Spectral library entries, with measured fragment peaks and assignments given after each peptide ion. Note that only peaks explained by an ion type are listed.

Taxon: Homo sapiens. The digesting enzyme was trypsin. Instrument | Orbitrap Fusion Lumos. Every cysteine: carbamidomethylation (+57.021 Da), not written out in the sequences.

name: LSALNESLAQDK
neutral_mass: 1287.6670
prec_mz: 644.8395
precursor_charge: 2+
mass_to_charge: [1175.597, 1088.563, 1017.524, 904.439, 790.386, 661.352, 635.841, 461.233, 372.189, 272.159, 254.149, 201.123, 183.112, 173.128, 147.112, 129.102]
intensity: [32, 54, 48, 100, 32, 54, 30, 38, 16, 22, 62, 25, 34, 33, 21, 64]
ion: ["y11", "y10", "y9", "y8", "y7", "y6", "prec-H2O^2", "y4", "y3-H2O", "b3", "b3-H2O", "b2", "b2-H2O", "a2", "y1", "y1-H2O"]
Match probability: 0.99

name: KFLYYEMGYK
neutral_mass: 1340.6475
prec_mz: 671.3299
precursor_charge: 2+
mass_to_charge: [1213.560, 1066.495, 953.411, 790.346, 627.284, 498.239, 367.198, 310.176, 147.112, 136.075, 129.102, 120.080]
intensity: [45, 64, 49, 28, 14, 32, 15, 11, 18, 26, 100, 14]
ion: ["y9", "y8", "y7", "y6", "y5", "y4", "y3", "y2", "y1", "imm(Y)", "y1-H2O", "imm(F)"]
Match probability: 0.99